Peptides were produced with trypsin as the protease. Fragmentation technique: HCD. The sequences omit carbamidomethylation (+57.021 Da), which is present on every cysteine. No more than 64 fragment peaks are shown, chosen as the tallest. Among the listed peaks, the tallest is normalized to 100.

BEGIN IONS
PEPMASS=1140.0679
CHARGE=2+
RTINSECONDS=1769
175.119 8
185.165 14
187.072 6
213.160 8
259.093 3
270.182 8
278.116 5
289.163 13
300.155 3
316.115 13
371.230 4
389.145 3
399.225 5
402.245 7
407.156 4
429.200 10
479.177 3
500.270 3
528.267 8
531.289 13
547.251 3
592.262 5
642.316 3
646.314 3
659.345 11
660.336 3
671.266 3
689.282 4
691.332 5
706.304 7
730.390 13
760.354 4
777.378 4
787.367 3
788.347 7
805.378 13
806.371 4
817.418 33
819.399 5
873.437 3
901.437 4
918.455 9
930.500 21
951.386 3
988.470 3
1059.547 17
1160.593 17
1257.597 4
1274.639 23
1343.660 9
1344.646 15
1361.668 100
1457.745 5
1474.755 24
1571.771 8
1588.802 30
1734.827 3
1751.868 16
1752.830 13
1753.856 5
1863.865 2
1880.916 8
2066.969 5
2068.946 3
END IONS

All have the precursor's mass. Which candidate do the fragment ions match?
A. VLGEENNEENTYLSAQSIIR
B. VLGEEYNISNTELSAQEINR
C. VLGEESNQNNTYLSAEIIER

B
Ion types: b and y; matched: 10 for A, 24 for B and 8 for C.

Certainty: high, 99%
What each peak is: [(1361.668, "y12"), (817.418, "y7"), (1588.802, "y14"), (1474.755, "y13"), (1274.639, "y11"), (930.500, "y8"), (1059.547, "y9"), (1160.593, "y10"), (1751.868, "y15"), (1344.646, "y12-NH3"), (185.165, "a2"), (531.289, "y4"), (289.163, "y2"), (730.390, "y6"), (316.115, "internal GEE"), (805.378, "b7"), (659.345, "y5"), (429.200, "internal LGEE"), (918.455, "b8"), (1343.660, "y12-H2O"), (1571.771, "y14-NH3"), (213.160, "b2"), (1880.916, "y16"), (175.119, "y1"), (270.182, "b3"), (528.267, "b5"), (402.245, "y3"), (788.347, "b7-NH3"), (187.072, "internal GE"), (691.332, "b6"), (2066.969, "y18"), (399.225, "b4"), (278.116, "internal YN"), (371.230, "a4"), (407.156, "internal EYN"), (777.378, "a7"), (901.437, "b8-NH3"), (300.155, "internal LGE"), (988.470, "b9-NH3"), (259.093, "internal EE"), (389.145, "internal EYN-H2O"), (500.270, "a5"), (642.316, "y5-NH3"), (479.177, "internal GEEY"), (1734.827, "y15-NH3"), (787.367, "b7-H2O"), (1863.865, "y16-NH3")]